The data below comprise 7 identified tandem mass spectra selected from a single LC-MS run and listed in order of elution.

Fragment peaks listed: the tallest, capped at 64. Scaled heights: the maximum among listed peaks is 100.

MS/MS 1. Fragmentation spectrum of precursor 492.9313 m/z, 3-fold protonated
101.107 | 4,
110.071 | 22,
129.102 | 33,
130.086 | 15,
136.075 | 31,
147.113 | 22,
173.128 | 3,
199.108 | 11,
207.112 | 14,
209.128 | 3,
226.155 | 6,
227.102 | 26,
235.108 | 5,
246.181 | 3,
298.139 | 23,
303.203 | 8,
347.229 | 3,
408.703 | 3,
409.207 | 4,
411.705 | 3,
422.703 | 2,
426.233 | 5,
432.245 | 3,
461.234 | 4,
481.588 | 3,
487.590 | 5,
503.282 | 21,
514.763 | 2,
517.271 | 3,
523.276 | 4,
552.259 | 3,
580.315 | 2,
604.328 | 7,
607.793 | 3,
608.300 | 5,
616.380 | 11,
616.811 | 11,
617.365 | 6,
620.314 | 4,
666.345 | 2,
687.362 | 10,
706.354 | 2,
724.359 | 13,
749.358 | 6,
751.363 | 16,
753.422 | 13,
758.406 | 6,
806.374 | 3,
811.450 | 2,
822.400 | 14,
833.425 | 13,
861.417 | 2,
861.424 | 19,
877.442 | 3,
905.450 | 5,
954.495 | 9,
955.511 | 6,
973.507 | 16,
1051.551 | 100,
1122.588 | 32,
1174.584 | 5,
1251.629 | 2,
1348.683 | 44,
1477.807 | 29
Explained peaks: 1051.551 -> y(11); 1348.683 -> y(14); 129.102 -> y(1)-H2O; 1122.588 -> y(12); 227.102 -> PE internal; 298.139 -> PEA internal; 147.113 -> y(1); 110.071 -> imm. H; 503.282 -> y(5); 861.424 -> b(9); 130.086 -> y(1)-NH3; 833.425 -> a(9); 753.422 -> y(7); 724.359 -> b(8); 199.108 -> PE-CO internal; 954.495 -> y(10); 303.203 -> y(3); 226.155 -> b(2); 1174.584 -> b(12); 426.233 -> b(4); 523.276 -> b(11)^2+; 101.107 -> a(1); 409.207 -> b(4)-NH3; 209.128 -> b(2)-NH3; 517.271 -> y(11)-H2O^2+; 246.181 -> y(2); 607.793 -> b(13)-NH3^2+; 432.245 -> y(4); 514.763 -> b(11)-NH3^2+; 422.703 -> b(9)-NH3^2+; 1251.629 -> y(13); 706.354 -> b(8)-H2O
Best match: KPEAPGSGHLAEGVK
Confidence: very high
Theoretical neutral mass: 1475.7732 Da | Share of listed intensity explained: 66% | Backbone bonds with an ion: 12 of 14 | Order not shown by the fragments: G6-G8

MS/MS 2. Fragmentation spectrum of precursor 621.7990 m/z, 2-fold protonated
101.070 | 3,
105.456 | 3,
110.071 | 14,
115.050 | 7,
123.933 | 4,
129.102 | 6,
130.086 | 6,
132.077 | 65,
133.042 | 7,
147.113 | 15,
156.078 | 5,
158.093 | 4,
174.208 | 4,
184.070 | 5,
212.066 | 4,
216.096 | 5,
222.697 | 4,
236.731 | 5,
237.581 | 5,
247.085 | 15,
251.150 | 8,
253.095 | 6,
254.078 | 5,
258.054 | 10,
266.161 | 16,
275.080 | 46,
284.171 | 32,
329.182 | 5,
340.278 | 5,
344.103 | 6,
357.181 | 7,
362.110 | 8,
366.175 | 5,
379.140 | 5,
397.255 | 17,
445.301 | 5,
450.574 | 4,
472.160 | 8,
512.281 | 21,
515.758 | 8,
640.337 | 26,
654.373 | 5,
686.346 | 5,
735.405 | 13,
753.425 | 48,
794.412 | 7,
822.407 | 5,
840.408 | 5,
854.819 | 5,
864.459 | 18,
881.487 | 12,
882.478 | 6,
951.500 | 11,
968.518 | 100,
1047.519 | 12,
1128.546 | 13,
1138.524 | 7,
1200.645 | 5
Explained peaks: 968.518 -> y(8); 753.425 -> y(6); 275.080 -> b(2); 284.171 -> y(2); 640.337 -> y(5); 512.281 -> y(4); 864.459 -> y(7)-NH3; 397.255 -> y(3); 266.161 -> y(2)-H2O; 247.085 -> a(2); 147.113 -> y(1); 110.071 -> imm. H; 1128.546 -> y(9); 881.487 -> y(7); 258.054 -> b(2)-NH3; 362.110 -> b(3); 251.150 -> LH internal; 472.160 -> b(4)-H2O; 133.042 -> imm. C(cam); 130.086 -> y(1)-NH3; 344.103 -> b(3)-H2O; 129.102 -> y(1)-H2O; 216.096 -> SQ internal; 366.175 -> DLH internal; 329.182 -> SQL internal; 101.070 -> imm. Q
Best match: NC(+57.02)SQLQDLHK
Confidence: very high
Theoretical neutral mass: 1241.5823 Da | Share of listed intensity explained: 66% | Backbone bonds with an ion: 9 of 9 | Order not shown by the fragments: none

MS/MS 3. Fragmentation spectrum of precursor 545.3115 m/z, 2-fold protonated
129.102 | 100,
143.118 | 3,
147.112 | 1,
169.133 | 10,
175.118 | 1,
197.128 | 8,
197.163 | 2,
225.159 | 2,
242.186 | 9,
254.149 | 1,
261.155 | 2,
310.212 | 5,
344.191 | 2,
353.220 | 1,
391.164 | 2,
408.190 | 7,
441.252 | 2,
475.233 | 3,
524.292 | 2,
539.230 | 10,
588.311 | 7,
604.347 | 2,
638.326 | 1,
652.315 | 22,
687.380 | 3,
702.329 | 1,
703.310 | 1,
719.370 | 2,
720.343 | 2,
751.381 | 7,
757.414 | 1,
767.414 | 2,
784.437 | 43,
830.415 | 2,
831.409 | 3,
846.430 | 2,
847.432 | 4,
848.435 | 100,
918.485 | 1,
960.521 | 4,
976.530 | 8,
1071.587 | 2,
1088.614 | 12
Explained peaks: 848.435 -> y(7); 129.102 -> y(1)-H2O; 784.437 -> y(7)-CH4SO; 652.315 -> y(5); 169.133 -> PV-CO internal; 539.230 -> y(4); 242.186 -> b(2); 976.530 -> y(8); 197.128 -> PV internal; 751.381 -> y(6); 408.190 -> y(3); 310.212 -> PVL internal; 831.409 -> y(7)-NH3; 687.380 -> y(6)-CH4SO; 475.233 -> y(4)-CH4SO; 441.252 -> PVLM internal; 261.155 -> y(2); 344.191 -> y(3)-CH4SO; 391.164 -> y(3)-NH3; 225.159 -> b(2)-NH3; 147.112 -> y(1); 702.329 -> PVLMM(+15.99)N internal
Best match: IKPVLMM(+15.99)NK
Confidence: very high
Theoretical neutral mass: 1088.6086 Da | Share of listed intensity explained: 86% | Backbone bonds with an ion: 8 of 8 | Order not shown by the fragments: none

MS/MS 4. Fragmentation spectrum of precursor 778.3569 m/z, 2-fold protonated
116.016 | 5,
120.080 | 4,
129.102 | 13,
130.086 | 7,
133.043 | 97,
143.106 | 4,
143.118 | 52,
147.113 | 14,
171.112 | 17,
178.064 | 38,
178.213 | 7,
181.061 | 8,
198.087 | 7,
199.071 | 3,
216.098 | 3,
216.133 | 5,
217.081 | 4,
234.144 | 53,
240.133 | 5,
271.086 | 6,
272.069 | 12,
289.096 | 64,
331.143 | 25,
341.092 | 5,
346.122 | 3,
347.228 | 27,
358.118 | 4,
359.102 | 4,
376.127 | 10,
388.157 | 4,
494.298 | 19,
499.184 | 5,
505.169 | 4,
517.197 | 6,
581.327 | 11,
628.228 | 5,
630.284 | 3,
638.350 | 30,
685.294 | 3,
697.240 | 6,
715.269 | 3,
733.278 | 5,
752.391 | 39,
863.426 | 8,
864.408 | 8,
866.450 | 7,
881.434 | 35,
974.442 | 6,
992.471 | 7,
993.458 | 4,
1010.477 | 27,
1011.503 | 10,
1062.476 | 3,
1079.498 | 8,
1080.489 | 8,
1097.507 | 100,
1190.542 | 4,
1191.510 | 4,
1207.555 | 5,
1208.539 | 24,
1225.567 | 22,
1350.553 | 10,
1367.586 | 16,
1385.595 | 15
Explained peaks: 1097.507 -> y(10); 133.043 -> imm. C(cam); 289.096 -> C(+57.02)Q internal; 234.144 -> y(2); 143.118 -> a(2); 752.391 -> y(7); 881.434 -> y(8); 638.350 -> y(6); 347.228 -> y(3); 1010.477 -> y(9); 331.143 -> b(3); 1208.539 -> y(11)-NH3; 1225.567 -> y(11); 494.298 -> y(4); 171.112 -> b(2); 1367.586 -> y(12)-H2O; 1385.595 -> y(12); 147.113 -> y(1); 129.102 -> y(1)-H2O; 581.327 -> y(5); 376.127 -> C(+57.02)QS internal; 1080.489 -> y(10)-NH3; 1079.498 -> y(10)-H2O; 864.408 -> y(8)-NH3; 863.426 -> y(8)-H2O; 130.086 -> y(1)-NH3; 198.087 -> QS-H2O internal; 992.471 -> y(9)-H2O; 1207.555 -> y(11)-H2O; 216.133 -> y(2)-H2O; 505.169 -> C(+57.02)QSE internal; 993.458 -> y(9)-NH3; 120.080 -> imm. F; 358.118 -> C(+57.02)QS-H2O internal; 217.081 -> SE internal; 346.122 -> SEE internal; 216.098 -> QS internal; 199.071 -> SE-H2O internal
Best match: GIC(+57.02)QSEENGSFLSK
Confidence: very high
Theoretical neutral mass: 1554.6984 Da | Share of listed intensity explained: 82% | Backbone bonds with an ion: 12 of 13 | Order not shown by the fragments: G1-I2

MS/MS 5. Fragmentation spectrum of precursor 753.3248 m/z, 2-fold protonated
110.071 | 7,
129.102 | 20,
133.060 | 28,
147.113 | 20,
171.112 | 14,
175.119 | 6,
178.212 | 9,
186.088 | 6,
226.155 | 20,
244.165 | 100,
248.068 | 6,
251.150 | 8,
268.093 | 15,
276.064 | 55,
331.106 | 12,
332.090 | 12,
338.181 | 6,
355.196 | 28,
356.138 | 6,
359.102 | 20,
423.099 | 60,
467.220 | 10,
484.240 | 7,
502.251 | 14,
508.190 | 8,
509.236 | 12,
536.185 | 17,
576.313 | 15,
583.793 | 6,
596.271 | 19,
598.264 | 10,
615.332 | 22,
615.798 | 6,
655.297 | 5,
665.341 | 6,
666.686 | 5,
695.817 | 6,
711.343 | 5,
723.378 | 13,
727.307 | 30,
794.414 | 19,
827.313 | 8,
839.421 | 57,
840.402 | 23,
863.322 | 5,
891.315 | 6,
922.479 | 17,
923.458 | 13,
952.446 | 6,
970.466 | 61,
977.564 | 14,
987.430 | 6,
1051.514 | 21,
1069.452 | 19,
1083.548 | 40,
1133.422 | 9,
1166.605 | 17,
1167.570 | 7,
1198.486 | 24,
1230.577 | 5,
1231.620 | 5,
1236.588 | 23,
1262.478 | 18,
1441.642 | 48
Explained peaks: 244.165 -> y(2); 970.466 -> y(8); 423.099 -> b(3); 839.421 -> y(7); 276.064 -> b(2); 1083.548 -> y(9); 355.196 -> y(3)-H2O; 1198.486 -> b(10)-CH4SO; 615.332 -> y(5); 129.102 -> y(1)-H2O; 147.113 -> y(1); 359.102 -> b(3)-CH4SO; 226.155 -> y(2)-H2O; 1262.478 -> b(10); 536.185 -> b(4); 502.251 -> y(4); 509.236 -> HLEE internal; 467.220 -> SHLE internal; 1133.422 -> b(9); 508.190 -> a(4); 827.313 -> b(7)-CH4SO; 251.150 -> HL internal; 110.071 -> imm. H; 484.240 -> y(4)-H2O; 952.446 -> y(8)-H2O; 583.793 -> y(10)-CH4SO^2+; 615.798 -> y(10)^2+; 695.817 -> y(11)^2+; 356.138 -> MSH internal; 891.315 -> b(7); 338.181 -> SHL internal; 248.068 -> a(2); 1230.577 -> y(10); 863.322 -> a(7)
Best match: DC(+57.02)M(+15.99)LMSHLEEPK
Confidence: very high
Theoretical neutral mass: 1504.6360 Da | Share of listed intensity explained: 61% | Backbone bonds with an ion: 10 of 11 | Order not shown by the fragments: S6-H7

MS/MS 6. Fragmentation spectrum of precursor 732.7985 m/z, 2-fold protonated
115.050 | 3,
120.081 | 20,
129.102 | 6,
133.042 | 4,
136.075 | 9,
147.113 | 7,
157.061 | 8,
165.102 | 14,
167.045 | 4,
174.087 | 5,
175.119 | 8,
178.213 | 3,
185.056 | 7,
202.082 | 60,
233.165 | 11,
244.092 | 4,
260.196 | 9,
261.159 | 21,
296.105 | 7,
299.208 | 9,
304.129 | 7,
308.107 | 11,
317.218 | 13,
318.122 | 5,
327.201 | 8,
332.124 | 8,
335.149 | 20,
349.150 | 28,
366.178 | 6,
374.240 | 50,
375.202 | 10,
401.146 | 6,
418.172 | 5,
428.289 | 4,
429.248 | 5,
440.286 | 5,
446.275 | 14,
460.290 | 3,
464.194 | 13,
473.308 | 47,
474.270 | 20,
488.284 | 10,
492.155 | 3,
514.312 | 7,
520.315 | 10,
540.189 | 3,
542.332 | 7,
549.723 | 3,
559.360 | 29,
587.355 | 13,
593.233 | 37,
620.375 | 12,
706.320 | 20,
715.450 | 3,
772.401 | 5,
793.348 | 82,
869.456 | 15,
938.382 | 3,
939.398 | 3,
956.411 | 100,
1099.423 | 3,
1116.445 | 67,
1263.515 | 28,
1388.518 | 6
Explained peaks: 956.411 -> y(7); 793.348 -> y(6); 1116.445 -> y(8); 202.082 -> b(2); 593.233 -> y(4); 349.150 -> b(3); 1263.515 -> y(9); 335.149 -> y(2); 706.320 -> y(5); 120.081 -> imm. F; 464.194 -> y(3); 308.107 -> FC(+57.02) internal; 136.075 -> imm. Y; 332.124 -> b(3)-NH3; 175.119 -> y(1); 185.056 -> b(2)-NH3; 318.122 -> y(2)-NH3; 174.087 -> a(2); 133.042 -> imm. C(cam); 492.155 -> b(4)-NH3; 1099.423 -> y(8)-NH3; 549.723 -> y(8)-H2O^2+
Best match: SNFC(+57.02)YSIEEC(+57.02)R
Confidence: very high
Theoretical neutral mass: 1463.5810 Da | Share of listed intensity explained: 55% | Backbone bonds with an ion: 9 of 10 | Order not shown by the fragments: S1-N2

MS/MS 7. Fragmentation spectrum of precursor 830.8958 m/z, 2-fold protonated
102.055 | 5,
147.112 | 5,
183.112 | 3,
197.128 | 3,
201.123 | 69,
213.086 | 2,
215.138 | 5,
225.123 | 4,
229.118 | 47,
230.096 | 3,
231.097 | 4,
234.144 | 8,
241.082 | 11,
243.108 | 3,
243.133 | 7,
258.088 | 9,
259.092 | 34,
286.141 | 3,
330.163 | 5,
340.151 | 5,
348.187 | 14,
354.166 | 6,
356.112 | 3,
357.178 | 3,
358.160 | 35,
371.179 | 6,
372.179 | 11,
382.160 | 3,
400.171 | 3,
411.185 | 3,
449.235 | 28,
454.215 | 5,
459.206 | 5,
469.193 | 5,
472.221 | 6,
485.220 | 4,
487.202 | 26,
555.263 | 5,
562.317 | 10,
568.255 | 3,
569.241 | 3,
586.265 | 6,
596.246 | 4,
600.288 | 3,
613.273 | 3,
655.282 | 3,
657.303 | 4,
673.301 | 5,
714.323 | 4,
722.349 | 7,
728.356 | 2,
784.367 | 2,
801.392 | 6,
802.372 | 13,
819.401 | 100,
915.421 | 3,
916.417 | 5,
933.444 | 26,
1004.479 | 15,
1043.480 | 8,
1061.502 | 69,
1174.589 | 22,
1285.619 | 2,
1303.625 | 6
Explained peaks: 819.401 -> y(7); 1061.502 -> y(10); 201.123 -> a(2); 229.118 -> b(2); 358.160 -> b(3); 259.092 -> EE internal; 449.235 -> y(4); 487.202 -> b(4); 933.444 -> y(8); 1174.589 -> y(11); 1004.479 -> y(9); 348.187 -> y(3); 802.372 -> y(7)-NH3; 241.082 -> EE-H2O internal; 562.317 -> y(5); 258.088 -> PC(+57.02) internal; 234.144 -> y(2); 243.133 -> LE internal; 722.349 -> y(6); 586.265 -> PC(+57.02)LTN internal; 801.392 -> y(7)-H2O; 472.221 -> PC(+57.02)LT internal; 1303.625 -> y(12); 916.417 -> y(8)-NH3; 330.163 -> a(3); 340.151 -> b(3)-H2O; 102.055 -> imm. E; 459.206 -> a(4); 215.138 -> LT internal; 469.193 -> b(4)-H2O; 147.112 -> y(1); 485.220 -> NPC(+57.02)L internal; 225.123 -> LE-H2O internal; 657.303 -> b(6); 231.097 -> EE-CO internal; 243.108 -> GAN internal; 197.128 -> LT-H2O internal; 230.096 -> PC(+57.02)-CO internal; 600.288 -> b(5); 1285.619 -> y(12)-H2O
Best match: DLEELGANPC(+57.02)LTNSK
Confidence: very high
Theoretical neutral mass: 1659.7774 Da | Share of listed intensity explained: 87% | Backbone bonds with an ion: 13 of 14 | Order not shown by the fragments: D1-L2

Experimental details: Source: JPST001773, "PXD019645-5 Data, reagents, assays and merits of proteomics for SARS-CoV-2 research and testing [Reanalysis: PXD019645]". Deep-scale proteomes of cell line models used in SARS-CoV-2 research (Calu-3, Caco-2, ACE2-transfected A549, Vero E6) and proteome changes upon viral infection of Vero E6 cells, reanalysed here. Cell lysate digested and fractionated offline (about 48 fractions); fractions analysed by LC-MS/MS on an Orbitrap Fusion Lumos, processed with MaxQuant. The peptides come from proteins digested with trypsin. For these measurements the instrument was Orbitrap Fusion Lumos.